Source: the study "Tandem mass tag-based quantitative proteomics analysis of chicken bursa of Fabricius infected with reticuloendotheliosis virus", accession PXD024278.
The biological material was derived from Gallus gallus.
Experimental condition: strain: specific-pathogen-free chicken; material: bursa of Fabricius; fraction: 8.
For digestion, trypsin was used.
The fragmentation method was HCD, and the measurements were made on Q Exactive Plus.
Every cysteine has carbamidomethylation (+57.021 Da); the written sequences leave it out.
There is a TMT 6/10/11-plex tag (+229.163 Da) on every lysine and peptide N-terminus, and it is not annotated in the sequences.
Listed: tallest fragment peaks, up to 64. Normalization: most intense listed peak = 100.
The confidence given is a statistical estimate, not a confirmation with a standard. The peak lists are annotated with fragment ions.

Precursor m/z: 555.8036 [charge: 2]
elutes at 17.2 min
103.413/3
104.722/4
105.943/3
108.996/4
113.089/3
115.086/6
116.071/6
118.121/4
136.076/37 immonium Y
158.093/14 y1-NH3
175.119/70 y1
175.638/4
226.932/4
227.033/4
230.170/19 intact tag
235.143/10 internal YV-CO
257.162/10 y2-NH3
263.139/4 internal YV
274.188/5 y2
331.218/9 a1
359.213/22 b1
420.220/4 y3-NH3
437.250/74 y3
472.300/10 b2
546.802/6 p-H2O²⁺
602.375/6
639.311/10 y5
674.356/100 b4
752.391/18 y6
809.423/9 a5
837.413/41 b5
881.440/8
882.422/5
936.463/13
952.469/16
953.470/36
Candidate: EISDYVR
Confidence: 0.95
Modifications: only the fixed ones
Chemical formula: C46[13C]4H80N11[15N]O16
Monoisotopic mass: 1109.5920 Da
Precursor error: +0.6 ppm
Source protein: H/ACA ribonucleoprotein complex subunit DKC1 (DKC1, Q5ZJH9)
Stretches of unproven order: S3-D4